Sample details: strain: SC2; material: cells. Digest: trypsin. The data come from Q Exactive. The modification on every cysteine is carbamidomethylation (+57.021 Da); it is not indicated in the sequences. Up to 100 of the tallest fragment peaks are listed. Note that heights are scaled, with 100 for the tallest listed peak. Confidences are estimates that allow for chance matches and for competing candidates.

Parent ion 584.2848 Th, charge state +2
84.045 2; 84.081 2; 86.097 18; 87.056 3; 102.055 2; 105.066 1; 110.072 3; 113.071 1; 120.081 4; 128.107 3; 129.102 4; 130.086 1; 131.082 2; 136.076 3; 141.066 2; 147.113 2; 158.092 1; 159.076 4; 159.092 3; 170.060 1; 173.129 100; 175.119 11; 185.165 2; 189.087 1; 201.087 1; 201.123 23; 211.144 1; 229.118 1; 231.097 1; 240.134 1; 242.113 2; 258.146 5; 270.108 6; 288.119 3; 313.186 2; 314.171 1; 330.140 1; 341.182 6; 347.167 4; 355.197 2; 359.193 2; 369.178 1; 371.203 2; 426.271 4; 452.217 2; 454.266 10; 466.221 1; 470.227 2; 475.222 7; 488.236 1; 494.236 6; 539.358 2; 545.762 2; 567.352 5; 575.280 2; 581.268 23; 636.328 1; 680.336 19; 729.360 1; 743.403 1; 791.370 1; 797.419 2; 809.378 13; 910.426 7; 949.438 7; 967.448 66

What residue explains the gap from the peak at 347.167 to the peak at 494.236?
A residue mass of 147.068, that of phenylalanine (F), matches the observed gap of 147.069.

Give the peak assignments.
y1 at 175.119 | y3 at 347.167 | y4 at 494.236 | y5 at 581.268 | y6 at 680.336 | y7 at 809.378 | y8 at 910.426 | y9 at 967.448 | b2 at 201.123 | b3 at 258.146 | b4 at 359.193 | b5 at 488.236 | y1-NH3 at 158.092 | y3-NH3 at 330.140 | y7-H2O at 791.370 | y9-H2O at 949.438 | y9-H2O++ at 475.222 | b3-H2O at 240.134 | b4-H2O at 341.182 | b5-H2O at 470.227 | a2 at 173.129 | parent-H2O++ at 575.280 | GT-CO internal at 131.082 | GT-H2O internal at 141.066 | GT internal at 159.076 | EV internal at 229.118 | TE internal at 231.097 | GTE-H2O internal at 270.108 | GTE internal at 288.119 | immonium E-H2O at 84.045 | immonium L/I at 86.097 | immonium E at 102.055 | immonium F at 120.081

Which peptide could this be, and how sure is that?
1) SIGTEVSFGDR (confidence 0.99)

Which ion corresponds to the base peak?
Ion: a2. m/z: 173.129. Corresponds to the first 2 residues (SI), charge 1+, minus CO.

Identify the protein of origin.
Aspartate-semialdehyde dehydrogenase (asd, A0ABX6EF41, Methylocystis rosea), residues 40 to 50.

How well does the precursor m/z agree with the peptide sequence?
Computed m/z 584.2857, giving -1.5 ppm error.